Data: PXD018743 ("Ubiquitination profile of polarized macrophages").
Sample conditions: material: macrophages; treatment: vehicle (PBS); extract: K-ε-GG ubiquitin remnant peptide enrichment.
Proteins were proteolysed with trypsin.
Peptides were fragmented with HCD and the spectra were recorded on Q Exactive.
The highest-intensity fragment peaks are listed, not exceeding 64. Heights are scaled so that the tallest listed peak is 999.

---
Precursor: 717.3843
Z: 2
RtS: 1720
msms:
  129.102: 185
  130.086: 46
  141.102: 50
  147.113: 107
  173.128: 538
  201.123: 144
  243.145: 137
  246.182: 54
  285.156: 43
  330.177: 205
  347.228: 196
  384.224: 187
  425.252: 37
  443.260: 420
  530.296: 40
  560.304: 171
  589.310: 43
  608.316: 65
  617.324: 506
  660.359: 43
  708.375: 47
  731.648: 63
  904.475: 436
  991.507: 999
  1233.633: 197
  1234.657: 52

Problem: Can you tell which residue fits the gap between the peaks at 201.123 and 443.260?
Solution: Difference 242.137, in line with lysine (K) with a diglycine remnant of ubiquitin (residue mass 242.138).

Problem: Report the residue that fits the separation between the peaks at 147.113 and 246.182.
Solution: Taking the difference yields 99.069, in agreement with valine (V), residue mass 99.068.

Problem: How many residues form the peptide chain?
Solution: Residues: 13.

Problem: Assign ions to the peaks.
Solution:
147.113  y(1)+ +K
246.182  y(2)+ +V
347.228  y(3)+ +T
904.475  y(9)+
991.507  y(10)+ +S
1233.633  y(11)+ +K[GG]
617.324  y(11)++
201.123  b(2)+ +SI
443.260  b(3)+ +K[GG]
530.296  b(4)+ +S
129.102  y(1)-H2O+
130.086  y(1)-NH3+
608.316  y(11)-H2O++
425.252  b(3)-H2O+
173.128  a(2)+
708.375  parent-H2O++
330.177  int. K[GG]S

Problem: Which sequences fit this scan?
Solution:
* SIK[GG]SGEGNSITVK (99%)

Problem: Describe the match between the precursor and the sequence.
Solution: Calculation gives m/z 717.3834, hence an error of +1.3 ppm.

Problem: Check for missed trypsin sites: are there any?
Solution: Zero missed sites.

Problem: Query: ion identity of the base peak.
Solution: Ion y(10)+ is the peak at m/z 991.507: the last 10 residues (SGEGNSITVK), charge 1+.